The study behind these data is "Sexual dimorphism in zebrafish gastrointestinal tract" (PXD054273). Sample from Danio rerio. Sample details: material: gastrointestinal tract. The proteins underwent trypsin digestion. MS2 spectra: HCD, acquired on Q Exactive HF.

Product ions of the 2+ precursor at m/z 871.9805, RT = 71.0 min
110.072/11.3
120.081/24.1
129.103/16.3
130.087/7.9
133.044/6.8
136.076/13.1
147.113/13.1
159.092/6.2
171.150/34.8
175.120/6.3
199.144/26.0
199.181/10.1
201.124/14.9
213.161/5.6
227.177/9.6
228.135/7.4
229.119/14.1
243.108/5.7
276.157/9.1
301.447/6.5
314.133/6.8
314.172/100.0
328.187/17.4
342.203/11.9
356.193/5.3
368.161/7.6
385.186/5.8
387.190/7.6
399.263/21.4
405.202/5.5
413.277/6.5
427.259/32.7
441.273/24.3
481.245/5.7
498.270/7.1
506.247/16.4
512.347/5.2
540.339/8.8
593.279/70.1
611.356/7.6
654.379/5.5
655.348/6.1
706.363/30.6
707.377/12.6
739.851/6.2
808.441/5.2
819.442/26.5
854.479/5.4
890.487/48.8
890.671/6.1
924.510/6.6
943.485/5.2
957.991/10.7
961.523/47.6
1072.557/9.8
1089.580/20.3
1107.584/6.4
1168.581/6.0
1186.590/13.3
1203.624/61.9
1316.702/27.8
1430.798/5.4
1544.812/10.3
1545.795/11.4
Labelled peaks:
- y1 +K, 147.113
- y2 +E, 276.157
- y3 +E, 405.202
- y4 +T, 506.247
- y5 +S, 593.279
- y6 +I, 706.363
- y7 +L, 819.442
- y8 +A, 890.487
- y9 +A, 961.523
- y10 +Q, 1089.580
- y11 +N, 1203.624
- y12 +L, 1316.702
- y14 +DL, 1544.812
- b2 +VV, 199.144
- b3 +D, 314.172
- b4 +L, 427.259
- b5 +L, 540.339
- b6 +N, 654.379
- b9 +QAA, 924.510
- y1-H2O, 129.103
- y1-NH3, 130.087
- y3-H2O, 387.190
- y10-NH3, 1072.557
- y11-NH3, 1186.590
- a2, 171.150
- a4, 399.263
- a5, 512.347
- internal LL-CO, 199.181
- internal IS, 201.124
- internal LL, 227.177
- internal LN, 228.135
- internal DL, 229.119
- internal NQ, 243.108
- internal VDL, 328.187
- internal DLL, 342.203
- internal LNQ, 356.193
- internal NQAA, 385.186
- internal VDLL, 441.273
Best hit: VVDLLNQAALISTEEK, confident
PTMs: none
Molecular formula: C76H131N19O27
Monoisotopic mass: 1741.9462 Da
Error: +0.2 ppm
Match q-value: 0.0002
Taxon: Danio rerio
Observed mass: 1741.946 Da
Order not fixed by the main ion series: none